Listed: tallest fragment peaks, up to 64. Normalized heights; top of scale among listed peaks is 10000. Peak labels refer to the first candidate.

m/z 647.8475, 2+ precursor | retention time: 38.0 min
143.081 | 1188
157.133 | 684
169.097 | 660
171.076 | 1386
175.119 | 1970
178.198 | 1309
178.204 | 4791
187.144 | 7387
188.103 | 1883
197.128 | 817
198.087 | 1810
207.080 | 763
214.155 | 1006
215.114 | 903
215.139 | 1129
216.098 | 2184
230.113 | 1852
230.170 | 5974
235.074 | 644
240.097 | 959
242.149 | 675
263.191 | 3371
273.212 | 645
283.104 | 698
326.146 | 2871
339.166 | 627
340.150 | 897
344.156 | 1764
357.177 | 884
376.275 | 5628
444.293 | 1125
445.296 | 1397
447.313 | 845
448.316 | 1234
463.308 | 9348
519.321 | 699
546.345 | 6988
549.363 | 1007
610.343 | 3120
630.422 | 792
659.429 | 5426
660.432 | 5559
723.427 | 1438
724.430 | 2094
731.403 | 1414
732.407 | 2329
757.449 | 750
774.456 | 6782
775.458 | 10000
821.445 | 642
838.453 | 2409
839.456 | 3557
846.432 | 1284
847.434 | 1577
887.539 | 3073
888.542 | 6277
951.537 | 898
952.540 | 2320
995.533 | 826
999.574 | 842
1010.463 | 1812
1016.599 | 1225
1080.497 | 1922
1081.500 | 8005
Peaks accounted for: 376.275 y1 +K(+229.16), 463.308 y2 +S, 610.343 y3 +M(+15.99), 723.427 y4 +L, 838.453 y5 +D, 951.537 y6 +L, 216.098 b2 +NT, 344.156 b3 +Q, 445.296 y2-H2O, 546.345 y3-CH4SO, 659.429 y4-CH4SO, 774.456 y5-CH4SO, 887.539 y6-CH4SO, 198.087 b2-H2O, 326.146 b3-H2O, 188.103 a2, 357.177 QLD internal, 230.170 whole tag
Peptide candidates:
1) NTQLDLM(+15.99)SK(+229.16), probability 99%
Molecular formula: C51[13C]4H96N13[15N]O19S; Calculated monoisotopic mass: 1293.6801 Da; Mass error: +0.2 ppm; Intensity explained: 41%; Cleavages seen: 7 of 8; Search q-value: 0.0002; Protein's organism: Mus musculus; Measured neutral mass: 1293.680 Da

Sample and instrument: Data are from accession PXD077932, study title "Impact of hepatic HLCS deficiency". Organism: Mus musculus. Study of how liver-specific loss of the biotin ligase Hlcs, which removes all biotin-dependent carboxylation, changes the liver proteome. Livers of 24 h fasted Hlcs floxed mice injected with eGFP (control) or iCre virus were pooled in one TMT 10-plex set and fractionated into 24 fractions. Sample details: run type: fraction series; material: liver; genotype: Hlcs floxed; time: 24 h fasted; tmt mix: eGFP-injected control and iCre-injected Hlcs liver knockout; fraction: 24. Proteolysis was carried out with trypsin. Run on Orbitrap Fusion Lumos, fragmented with HCD.